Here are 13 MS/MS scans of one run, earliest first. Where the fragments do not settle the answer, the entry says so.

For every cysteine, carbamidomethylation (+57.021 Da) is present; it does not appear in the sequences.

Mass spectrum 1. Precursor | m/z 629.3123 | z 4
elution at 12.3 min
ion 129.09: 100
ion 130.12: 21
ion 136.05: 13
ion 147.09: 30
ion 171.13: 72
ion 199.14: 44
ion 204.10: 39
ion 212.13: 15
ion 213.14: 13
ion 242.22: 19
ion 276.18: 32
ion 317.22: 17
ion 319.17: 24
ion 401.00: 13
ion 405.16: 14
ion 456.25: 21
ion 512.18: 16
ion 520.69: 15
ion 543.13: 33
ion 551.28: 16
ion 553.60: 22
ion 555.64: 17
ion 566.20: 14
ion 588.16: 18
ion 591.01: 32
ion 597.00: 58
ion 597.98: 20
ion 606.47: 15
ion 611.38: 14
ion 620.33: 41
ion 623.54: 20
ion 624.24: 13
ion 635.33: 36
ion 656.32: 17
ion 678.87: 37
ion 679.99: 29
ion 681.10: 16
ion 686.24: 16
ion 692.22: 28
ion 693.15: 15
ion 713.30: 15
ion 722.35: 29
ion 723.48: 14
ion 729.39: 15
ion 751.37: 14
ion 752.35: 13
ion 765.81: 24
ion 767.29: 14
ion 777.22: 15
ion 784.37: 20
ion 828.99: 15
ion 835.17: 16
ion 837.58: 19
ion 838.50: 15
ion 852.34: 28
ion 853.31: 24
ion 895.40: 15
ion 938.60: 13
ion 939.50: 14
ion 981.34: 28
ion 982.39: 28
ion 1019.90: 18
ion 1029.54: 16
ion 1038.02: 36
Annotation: a2 171.13; b2 199.14; y3 319.17; y4 456.25; y5 543.13; b6-H2O or y19-H2O^3+ 620.33; b13^2+ 623.54; y12^2+ 635.33; y6 656.32; y13^2+ 678.87; y14^2+ 722.35; y15^2+ 765.81; y7 784.37; y18^2+ or y8-NH3 895.40; y21^2+ 1038.02
Candidate: VVLKPTSN(+0.98)GSSSSGGDQQQLSHSGR
ID confidence: very likely
Close rivals: VVLKPTSNGSSSSGGDQQQLSHSGR selected as M+1 [long shot]
The extra dalton could be deamidation or an isotope peak.
Modified residues: deamidation on N8
Precursor neutral mass: 2513.220 Da

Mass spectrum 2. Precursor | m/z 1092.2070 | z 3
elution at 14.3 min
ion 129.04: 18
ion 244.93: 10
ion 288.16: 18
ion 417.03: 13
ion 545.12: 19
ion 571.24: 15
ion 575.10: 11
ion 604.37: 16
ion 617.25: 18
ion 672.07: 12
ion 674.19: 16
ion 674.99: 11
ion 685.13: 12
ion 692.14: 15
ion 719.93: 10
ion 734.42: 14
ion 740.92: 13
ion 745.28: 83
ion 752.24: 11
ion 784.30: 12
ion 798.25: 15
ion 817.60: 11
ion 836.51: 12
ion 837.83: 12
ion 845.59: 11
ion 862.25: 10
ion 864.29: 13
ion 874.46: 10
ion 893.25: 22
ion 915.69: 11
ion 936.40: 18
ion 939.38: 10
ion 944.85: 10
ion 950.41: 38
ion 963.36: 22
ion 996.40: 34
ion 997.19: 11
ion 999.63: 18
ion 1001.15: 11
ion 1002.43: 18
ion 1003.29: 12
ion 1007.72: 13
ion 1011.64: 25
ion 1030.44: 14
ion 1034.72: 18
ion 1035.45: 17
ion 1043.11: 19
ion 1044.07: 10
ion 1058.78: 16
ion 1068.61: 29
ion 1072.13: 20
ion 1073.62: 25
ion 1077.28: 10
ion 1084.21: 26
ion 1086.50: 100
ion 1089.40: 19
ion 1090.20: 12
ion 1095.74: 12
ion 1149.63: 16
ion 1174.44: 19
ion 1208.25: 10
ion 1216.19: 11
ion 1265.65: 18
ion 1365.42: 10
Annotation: y1-H2O 129.04; b4 417.03; b5 545.12; b6 674.19; y7 or b7 745.28; b17^2+ 950.41; y27^3+ 996.40; y9 1002.43; y9 iso1 1003.29; y28^3+ 1034.72; y10 1073.62; y11 1174.44; y25^2+ 1365.42
Candidate: TADEKEAVEDKPNQTQDVTTAEKPTLESAK selected as M+1
ID confidence: very likely
Modified residues: none
Source protein: Centrosome-associated zinc finger protein Cp190 (Cp190, Q24478)
Precursor neutral mass: 3273.599 Da (M+1 peak)

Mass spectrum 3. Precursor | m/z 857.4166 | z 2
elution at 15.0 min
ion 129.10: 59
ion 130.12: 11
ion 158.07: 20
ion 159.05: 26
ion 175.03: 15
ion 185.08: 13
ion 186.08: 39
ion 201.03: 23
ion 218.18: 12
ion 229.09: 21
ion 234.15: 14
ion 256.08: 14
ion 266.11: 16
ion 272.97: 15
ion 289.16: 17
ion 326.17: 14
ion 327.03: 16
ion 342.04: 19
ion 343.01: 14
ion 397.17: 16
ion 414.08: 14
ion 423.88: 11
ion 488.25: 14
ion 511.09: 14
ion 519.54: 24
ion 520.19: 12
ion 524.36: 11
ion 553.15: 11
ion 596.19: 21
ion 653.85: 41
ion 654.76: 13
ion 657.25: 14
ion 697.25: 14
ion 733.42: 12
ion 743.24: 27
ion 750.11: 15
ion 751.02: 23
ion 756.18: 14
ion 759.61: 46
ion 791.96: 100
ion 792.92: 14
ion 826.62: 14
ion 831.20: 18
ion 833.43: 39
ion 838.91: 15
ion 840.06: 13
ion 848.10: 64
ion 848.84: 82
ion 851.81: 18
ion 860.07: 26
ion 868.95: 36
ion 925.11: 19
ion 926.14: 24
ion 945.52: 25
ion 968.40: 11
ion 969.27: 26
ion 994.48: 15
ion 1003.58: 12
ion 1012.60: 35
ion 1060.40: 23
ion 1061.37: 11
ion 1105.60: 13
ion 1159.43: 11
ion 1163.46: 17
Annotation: y1-H2O 129.10; a2 201.03; y2 218.18; b2 229.09; y3 289.16; b3 326.17; b4 397.17; y5 488.25; y17^2+ 791.96; y9 831.20; prec-H2O^2+ 848.84; y10 945.52; y11 1060.40; y11 iso1 1061.37; y12 1159.43
Candidate: MPPASAVN(+0.98)NSNAAAQAAK
ID confidence: very likely
Close rivals: MPPASAVNN(+0.98)SNAAAQAAK [long shot]
Too few site-determining ions to place the modification firmly.
Modified residues: deamidation on N8
Source protein: LD41464p (Dmel\CG17002, Q7JQT8)
Precursor neutral mass: 1712.819 Da

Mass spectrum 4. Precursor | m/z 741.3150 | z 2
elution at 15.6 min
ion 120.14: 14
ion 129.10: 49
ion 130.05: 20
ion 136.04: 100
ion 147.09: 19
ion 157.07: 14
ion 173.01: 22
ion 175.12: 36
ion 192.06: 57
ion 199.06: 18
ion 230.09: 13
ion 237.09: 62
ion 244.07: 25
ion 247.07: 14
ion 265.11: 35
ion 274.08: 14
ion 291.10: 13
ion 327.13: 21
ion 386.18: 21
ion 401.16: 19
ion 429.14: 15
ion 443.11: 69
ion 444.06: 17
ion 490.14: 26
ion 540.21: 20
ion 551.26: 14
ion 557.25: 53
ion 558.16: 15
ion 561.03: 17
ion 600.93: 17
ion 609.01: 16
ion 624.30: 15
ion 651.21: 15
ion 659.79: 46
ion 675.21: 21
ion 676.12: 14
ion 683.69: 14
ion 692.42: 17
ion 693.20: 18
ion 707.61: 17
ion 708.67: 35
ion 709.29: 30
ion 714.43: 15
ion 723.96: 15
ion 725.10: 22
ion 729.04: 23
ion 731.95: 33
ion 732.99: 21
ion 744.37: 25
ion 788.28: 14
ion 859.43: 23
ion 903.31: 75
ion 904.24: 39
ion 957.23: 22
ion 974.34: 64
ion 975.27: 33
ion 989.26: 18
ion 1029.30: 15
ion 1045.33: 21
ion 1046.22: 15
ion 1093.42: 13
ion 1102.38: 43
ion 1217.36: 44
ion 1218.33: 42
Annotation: y1-H2O 157.07; y1 175.12; a2 237.09; b2-H2O 247.07; b2 265.11; y3 386.18; y4 443.11; y4 iso1 444.06; b5-H2O 490.14; y5-NH3 540.21; y5 557.25; y5 iso1 558.16; y12^2+ 659.79; prec-H2O^2+ 731.95; y7 903.31; y7 iso1 904.24; y8 974.34; y8 iso1 975.27; y9 1045.33; y9 iso1 1046.22; y10 1102.38; y11 1217.36; y11 iso1 1218.33
Candidate: YTN(+0.98)GAACWNGPNR
ID confidence: very likely
Modified residues: deamidation on N3
Source protein: Glucosidase 2 subunit beta (GCS2beta, Q9VJD1)
Precursor neutral mass: 1480.615 Da

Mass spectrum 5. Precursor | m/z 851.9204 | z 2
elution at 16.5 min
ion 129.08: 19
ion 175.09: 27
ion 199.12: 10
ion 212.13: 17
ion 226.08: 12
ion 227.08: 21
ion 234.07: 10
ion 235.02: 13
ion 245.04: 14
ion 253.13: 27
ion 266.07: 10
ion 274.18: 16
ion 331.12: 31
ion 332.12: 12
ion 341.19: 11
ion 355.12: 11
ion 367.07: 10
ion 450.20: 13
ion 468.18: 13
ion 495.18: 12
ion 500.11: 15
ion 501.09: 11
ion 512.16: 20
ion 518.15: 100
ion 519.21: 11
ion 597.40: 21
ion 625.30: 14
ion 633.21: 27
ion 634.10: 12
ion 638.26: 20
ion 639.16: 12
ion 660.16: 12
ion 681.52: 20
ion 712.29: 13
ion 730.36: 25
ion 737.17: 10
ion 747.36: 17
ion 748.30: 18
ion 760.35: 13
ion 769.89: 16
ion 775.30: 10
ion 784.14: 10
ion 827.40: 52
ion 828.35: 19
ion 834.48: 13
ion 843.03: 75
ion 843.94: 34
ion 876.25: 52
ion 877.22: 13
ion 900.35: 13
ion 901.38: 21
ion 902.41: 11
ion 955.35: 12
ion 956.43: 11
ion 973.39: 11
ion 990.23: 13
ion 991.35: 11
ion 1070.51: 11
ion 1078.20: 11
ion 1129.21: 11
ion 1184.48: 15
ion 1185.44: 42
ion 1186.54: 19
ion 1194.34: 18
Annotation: y1 175.09; y2-NH3 245.04; b2-NH3 253.13; a3 355.12; b4-NH3 495.18; b4 512.16; y4 518.15; y4 iso1 519.21; a5 597.40; b5 625.30; y5 633.21; y5 iso1 634.10; b6 712.29; y6 747.36; b7 827.40; b7 iso1 828.35; prec-H2O^2+ 843.03; y7 876.25; y7 iso1 877.22; y8 991.35; b9 1070.51; y9 1078.20; b10 1185.44; b10 iso1 1186.54
Candidate: IRIELSN(+0.98)ENDQQSR
ID confidence: near certain
Modified residues: deamidation on N7
Source protein: Eukaryotic initiation factor 4B (eIF4B, Q7PLL3)
Precursor neutral mass: 1701.826 Da

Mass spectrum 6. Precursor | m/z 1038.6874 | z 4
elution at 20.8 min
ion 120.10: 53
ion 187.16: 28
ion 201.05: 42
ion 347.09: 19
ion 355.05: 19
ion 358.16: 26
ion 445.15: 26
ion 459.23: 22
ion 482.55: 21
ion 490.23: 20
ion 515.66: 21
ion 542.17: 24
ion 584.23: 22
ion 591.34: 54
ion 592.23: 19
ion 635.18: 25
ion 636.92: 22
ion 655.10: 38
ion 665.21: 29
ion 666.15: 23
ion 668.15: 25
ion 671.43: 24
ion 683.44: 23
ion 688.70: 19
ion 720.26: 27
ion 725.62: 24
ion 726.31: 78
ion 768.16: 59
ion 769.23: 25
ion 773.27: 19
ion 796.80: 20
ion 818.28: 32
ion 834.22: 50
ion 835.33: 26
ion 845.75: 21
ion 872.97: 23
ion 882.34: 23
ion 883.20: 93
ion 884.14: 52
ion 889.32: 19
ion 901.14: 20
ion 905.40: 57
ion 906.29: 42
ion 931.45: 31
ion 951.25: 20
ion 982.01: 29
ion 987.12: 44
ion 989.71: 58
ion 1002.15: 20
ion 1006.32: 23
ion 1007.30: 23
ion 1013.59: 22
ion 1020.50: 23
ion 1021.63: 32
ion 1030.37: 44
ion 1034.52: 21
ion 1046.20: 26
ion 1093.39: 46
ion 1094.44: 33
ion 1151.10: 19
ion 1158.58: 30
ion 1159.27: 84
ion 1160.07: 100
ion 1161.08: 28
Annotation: immonium F 120.10; y3-H2O 358.16; y4 490.23; b9^2+ 515.66; b5 584.23; y5 591.34; y5 iso1 592.23; b6 655.10; y6 720.26; b7 768.16; b7 iso1 769.23; b14^2+ or y21^3+ 773.27; b21^3+ 796.80; y7 834.22; y7 iso1 835.33; y16^2+ or y24-H2O^3+ 882.34; b8 883.20; b8 iso1 884.14; b24^3+ 901.14; y8 905.40; y8 iso1 906.29; y25^3+ 931.45; y18^2+ 982.01; y9 1006.32; b9 1030.37; y19^2+ 1046.20; y10 1093.39; y10 iso1 1094.44; b10 or y21^2+ 1159.27
Candidate: THDDDALDFEAEEGECPEQAKEPSPMESTANETNQTK selected as M+1
ID confidence: near certain
Modified residues: only the fixed ones
Precursor neutral mass: 4150.720 Da (M+1 peak)

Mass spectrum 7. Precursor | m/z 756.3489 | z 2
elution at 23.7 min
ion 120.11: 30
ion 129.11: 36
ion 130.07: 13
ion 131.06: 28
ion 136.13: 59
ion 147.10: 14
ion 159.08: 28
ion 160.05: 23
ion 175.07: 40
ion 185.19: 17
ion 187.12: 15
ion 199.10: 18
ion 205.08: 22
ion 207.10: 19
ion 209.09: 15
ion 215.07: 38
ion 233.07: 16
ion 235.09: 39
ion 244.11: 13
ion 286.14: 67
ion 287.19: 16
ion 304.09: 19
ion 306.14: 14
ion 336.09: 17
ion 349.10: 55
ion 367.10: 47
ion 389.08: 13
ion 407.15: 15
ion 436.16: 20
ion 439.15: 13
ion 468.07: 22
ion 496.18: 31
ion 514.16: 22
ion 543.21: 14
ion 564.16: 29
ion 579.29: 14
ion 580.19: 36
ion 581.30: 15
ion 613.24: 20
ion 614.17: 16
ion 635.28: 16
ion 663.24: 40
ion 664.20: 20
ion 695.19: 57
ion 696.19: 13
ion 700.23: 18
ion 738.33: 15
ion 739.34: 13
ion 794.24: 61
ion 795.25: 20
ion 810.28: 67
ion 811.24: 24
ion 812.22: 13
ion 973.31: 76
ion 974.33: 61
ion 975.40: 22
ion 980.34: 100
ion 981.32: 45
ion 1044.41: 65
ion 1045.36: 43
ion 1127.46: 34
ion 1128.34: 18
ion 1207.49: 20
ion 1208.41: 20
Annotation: immonium F 120.11; immonium Y 136.13; y1 175.07; a2 205.08; b2-H2O 215.07; b2 233.07; b3-H2O 286.14; b3 304.09; y3 436.16; a4 439.15; y4 564.16; y5 663.24; y5 iso1 664.20; y6 810.28; y6 iso1 811.24; y7 973.31; y8 1044.41; y8 iso1 1045.36; y9 1207.49; y9 iso1 1208.41
Candidate: MTAYAYFVQTCR selected as M+1
ID confidence: near certain
Modified residues: only the fixed ones
Precursor neutral mass: 1510.683 Da (M+1 peak)

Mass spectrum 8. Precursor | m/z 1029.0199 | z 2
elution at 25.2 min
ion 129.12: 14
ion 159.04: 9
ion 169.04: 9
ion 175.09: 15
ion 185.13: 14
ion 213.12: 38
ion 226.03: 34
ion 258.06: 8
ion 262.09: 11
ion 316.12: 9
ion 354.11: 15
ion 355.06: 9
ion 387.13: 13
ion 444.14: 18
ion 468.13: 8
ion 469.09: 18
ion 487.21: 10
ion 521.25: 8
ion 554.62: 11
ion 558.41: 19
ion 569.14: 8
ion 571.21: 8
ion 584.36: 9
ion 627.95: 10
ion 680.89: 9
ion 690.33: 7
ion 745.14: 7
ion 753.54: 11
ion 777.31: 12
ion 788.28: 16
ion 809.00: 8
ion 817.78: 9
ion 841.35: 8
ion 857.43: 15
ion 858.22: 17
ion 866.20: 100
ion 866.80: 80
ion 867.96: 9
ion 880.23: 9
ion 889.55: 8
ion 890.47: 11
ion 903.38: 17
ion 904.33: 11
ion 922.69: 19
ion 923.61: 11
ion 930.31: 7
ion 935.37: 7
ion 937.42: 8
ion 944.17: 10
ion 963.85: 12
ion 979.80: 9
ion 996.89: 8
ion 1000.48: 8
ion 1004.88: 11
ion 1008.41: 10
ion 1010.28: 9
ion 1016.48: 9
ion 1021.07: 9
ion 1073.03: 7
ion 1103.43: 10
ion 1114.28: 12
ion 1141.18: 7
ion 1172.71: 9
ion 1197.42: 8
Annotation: y1 175.09; a2 185.13; b2 213.12; y3 387.13; y5 558.41; y13^2+ 753.54; b7-NH3 777.31; y7 788.28; y14^2+ 817.78; y15^2+ 866.20; y8 903.38; y8 iso1 904.33; b8-NH3 937.42; y9 1016.48; y10 1103.43
Candidate: IVIPQ(+0.98)QNCSIDTEGNVLR
ID confidence: long shot
Close rivals: IVIPQQN(+0.98)CSIDTEGNVLR [long shot]; IVIPQQ(+0.98)NCSIDTEGNVLR [long shot]
Too few site-determining ions to place the modification firmly.
Precursor neutral mass: 2056.025 Da

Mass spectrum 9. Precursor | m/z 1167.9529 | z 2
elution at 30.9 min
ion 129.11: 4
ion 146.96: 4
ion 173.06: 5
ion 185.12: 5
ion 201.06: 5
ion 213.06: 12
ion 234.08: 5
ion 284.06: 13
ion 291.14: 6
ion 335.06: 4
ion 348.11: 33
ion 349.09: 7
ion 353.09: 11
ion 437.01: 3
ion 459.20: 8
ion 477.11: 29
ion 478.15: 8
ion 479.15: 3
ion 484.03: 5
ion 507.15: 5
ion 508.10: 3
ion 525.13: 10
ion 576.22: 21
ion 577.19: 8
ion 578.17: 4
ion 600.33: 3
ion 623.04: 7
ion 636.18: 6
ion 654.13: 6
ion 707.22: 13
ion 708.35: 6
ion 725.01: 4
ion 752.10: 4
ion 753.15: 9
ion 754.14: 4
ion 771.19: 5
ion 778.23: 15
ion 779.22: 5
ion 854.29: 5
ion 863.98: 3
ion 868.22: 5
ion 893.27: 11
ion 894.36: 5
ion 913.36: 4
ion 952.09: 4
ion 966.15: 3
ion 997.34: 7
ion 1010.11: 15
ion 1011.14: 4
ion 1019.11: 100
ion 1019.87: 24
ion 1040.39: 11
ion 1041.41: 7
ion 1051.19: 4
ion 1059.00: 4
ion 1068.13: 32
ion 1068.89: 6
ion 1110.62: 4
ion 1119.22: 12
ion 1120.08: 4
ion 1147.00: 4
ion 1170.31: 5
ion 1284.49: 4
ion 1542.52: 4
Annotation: y1-H2O 129.11; y1 146.96; a2 173.06; b2 201.06; y2 234.08; y3 291.14; y4 348.11; y5-H2O 459.20; y5 477.11; y5 iso1 478.15; b5 484.03; y6 576.22; y6 iso1 577.19; a6 623.04; y7 707.22; y7 iso1 708.35; y8 778.23; y8 iso1 779.22; b9-H3PO4 854.29; y9 893.27; y9 iso1 894.36; b9 952.09; y20-H3PO4^2+ or y19^2+ 1019.11; y10 1040.39; y10 iso1 1041.41; b10 1051.19; y20^2+ 1068.13; prec-H3PO4^2+ 1119.22; y12 1284.49
Candidate: AEPDAS(+79.97)GDEVDEFDAMVEGGSK
ID confidence: very likely
Modified residues: phosphorylation on S6
Source protein: DNA topoisomerase 2 (Top2, P15348)
Precursor neutral mass: 2333.891 Da

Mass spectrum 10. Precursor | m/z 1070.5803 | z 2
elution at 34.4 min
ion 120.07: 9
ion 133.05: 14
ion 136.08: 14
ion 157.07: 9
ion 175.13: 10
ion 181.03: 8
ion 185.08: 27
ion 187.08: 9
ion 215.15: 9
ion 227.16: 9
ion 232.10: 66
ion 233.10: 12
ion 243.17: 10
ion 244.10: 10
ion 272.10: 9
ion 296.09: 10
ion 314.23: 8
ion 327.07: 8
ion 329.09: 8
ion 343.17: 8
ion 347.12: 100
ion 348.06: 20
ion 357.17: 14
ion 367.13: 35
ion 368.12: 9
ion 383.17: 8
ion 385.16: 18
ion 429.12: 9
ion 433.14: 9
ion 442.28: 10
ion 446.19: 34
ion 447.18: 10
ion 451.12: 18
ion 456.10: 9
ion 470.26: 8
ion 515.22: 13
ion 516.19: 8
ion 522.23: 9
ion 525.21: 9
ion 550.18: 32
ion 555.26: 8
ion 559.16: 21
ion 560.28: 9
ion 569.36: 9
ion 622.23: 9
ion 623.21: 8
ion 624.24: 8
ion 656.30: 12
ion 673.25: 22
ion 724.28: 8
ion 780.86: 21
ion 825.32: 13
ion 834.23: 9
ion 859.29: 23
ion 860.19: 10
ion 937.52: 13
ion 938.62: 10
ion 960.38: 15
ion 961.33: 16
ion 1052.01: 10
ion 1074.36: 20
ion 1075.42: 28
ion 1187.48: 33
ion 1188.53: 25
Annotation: a2 or y1-H2O 157.07; y1 175.13; b2 185.08; y2 232.10; y3-H2O 329.09; y3 347.12; a4 357.17; b4-H2O 367.13; b4-H2O iso1 368.12; b4 385.16; y4-NH3 429.12; y4 446.19; y4 iso1 447.18; a5 470.26; b6 555.26; y5 559.16; y5 iso1 560.28; y6-NH3 656.30; y6 673.25; y7 859.29; y7 iso1 860.19; y8 960.38; y9 1074.36; y10 1187.48; y10 iso1 1188.53
Candidate: LALSLGGNQVLNTWNLVN(+0.98)GR
ID confidence: near certain
Modified residues: deamidation on N18
Source protein: Uncharacterized protein (CG12608, C5I7E2)
Precursor neutral mass: 2139.146 Da

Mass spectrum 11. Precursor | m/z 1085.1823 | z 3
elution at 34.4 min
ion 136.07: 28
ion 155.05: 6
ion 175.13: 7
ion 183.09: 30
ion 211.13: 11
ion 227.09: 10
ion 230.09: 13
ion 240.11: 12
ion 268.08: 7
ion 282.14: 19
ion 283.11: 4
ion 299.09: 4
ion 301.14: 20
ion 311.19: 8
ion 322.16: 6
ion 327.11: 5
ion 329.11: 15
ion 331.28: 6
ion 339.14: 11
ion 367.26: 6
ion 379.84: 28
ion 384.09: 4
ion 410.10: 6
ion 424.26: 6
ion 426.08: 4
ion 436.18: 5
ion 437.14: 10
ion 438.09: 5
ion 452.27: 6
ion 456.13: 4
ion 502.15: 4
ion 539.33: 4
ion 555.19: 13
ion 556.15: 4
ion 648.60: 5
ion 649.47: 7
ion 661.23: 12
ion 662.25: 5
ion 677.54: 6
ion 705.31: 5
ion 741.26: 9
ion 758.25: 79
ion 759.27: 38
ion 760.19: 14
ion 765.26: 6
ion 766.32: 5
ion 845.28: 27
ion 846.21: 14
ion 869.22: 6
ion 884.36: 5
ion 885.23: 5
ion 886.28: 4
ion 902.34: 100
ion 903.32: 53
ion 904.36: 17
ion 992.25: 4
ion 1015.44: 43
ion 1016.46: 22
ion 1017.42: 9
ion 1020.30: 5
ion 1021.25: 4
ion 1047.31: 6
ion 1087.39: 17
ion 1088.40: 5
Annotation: immonium Y 136.07; y1 175.13; b3 230.09; a4 301.14; y2 322.16; b4 329.11; y5^2+ 331.28; y6^2+ 379.84; b5 426.08; y3 436.18; b6 555.19; b6 iso1 556.15; y5 661.23; y5 iso1 662.25; y6-NH3 741.26; y6 758.25; y6 iso1 759.27; b8 765.26; y7 845.28; y7 iso1 846.21; b16^2+ 869.22; y8-H2O 884.36; y8 902.34; y8 iso1 903.32; y9 1015.44; y9 iso1 1016.46
Candidate: GGDVPEPLSNYMDAQYYGPIAIGSPPQNFR
ID confidence: near certain
Modified residues: none
Source protein: Cathepsin D (cathD, Q7K485)
Precursor neutral mass: 3252.525 Da

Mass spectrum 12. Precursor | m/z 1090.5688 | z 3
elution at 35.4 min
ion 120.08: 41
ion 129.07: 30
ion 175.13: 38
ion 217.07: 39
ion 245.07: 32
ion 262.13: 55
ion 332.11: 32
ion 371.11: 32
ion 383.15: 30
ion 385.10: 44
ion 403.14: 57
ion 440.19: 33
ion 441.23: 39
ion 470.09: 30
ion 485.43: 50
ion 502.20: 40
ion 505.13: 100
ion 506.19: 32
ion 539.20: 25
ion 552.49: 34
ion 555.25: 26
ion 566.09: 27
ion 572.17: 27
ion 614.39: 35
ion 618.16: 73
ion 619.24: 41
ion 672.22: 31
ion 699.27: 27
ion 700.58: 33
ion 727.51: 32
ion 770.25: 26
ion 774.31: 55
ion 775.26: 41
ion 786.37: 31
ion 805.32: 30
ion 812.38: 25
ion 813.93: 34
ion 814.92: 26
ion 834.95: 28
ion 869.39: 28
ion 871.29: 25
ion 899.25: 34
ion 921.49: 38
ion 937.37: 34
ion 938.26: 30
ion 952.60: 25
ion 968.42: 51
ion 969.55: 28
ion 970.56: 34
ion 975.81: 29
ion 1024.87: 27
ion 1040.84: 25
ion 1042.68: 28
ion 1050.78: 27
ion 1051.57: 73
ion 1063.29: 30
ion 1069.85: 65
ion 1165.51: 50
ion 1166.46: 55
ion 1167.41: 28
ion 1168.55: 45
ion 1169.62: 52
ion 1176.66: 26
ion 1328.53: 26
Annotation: immonium F 120.08; y1 175.13; y2 262.13; y4 505.13; y4 iso1 506.19; y5 618.16; b7 699.27; y7 774.31; b8 786.37; b9 899.25; y8 937.37; b10 970.56; y19^2+ or y30-H2O^3+ 1050.78; y9 1051.57; y10 1165.51; b23^2+ 1166.46; b12 1168.55; y22-H2O^2+ 1176.66; y11 1328.53
Candidate: TVKDSPASLAVVPFSAVGITYNNYGVLGWSR selected as M+1
ID confidence: very likely
Close rivals: TVKDSPASLAVVPFSAVGITYN(+0.98)NYGVLGWSR [long shot]
The extra dalton could be deamidation or an isotope peak.
Modified residues: none
Source protein: RNA helicase (fs(1)Yb, A0A075BHV8)
Precursor neutral mass: 3268.685 Da (M+1 peak)

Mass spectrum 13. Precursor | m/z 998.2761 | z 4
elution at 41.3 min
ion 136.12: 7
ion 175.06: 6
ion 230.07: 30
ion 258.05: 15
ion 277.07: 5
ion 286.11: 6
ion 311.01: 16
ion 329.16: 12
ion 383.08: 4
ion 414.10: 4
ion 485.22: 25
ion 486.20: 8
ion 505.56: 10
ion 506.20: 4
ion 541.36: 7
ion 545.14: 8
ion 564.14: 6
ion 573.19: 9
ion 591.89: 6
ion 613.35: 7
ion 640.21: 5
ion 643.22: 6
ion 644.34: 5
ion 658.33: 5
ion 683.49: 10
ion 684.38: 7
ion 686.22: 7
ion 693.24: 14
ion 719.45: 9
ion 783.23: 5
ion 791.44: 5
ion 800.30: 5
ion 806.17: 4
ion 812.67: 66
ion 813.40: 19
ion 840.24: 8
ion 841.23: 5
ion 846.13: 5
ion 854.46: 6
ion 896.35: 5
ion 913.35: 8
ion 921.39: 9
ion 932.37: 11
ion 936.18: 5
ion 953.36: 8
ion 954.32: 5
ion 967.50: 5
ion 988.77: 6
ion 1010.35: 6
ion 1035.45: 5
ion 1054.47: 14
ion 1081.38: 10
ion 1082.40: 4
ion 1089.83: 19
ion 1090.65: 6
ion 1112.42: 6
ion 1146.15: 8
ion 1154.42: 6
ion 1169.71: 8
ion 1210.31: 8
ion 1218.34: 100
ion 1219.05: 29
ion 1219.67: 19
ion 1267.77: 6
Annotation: y2-NH3 258.05; b2 311.01; y4 485.22; y4 iso1 486.20; b9^2+ 505.56; b5 564.14; y5 613.35; b6 693.24; y21^3+ 812.67; b7 840.24; b7 iso1 841.23; y7 854.46; b8 953.36; b8 iso1 954.32; b9 1010.35; y18^2+ 1054.47; b10 1081.38; b10 iso1 1082.40; y19^2+ 1089.83; a11 1154.42; y21^2+ 1218.34; y22^2+ 1267.77
Candidate: YM(+15.99)PGVEFLGATDSAVPCAMLLNLAQVLQEQLKPLKK selected as M+1
ID confidence: toss-up
Close rivals: YM(+15.99)PGVEFLGATDSAVPCAMLLN(+0.98)LAQVLQEQLKPLKK [long shot]; YM(+15.99)PGVEFLGATDSAVPCAMLLNLAQVLQ(+0.98)EQLKPLKK [long shot]
Precursor neutral mass: 3989.075 Da (M+1 peak)

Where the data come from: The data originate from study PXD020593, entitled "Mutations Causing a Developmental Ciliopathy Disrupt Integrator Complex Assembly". The study covers Drosophila melanogaster and Homo sapiens. Sample details: strain: S2. Proteins were cut into peptides with trypsin. The instrument was Orbitrap Fusion. Fragment tolerance: 0.5 m/z.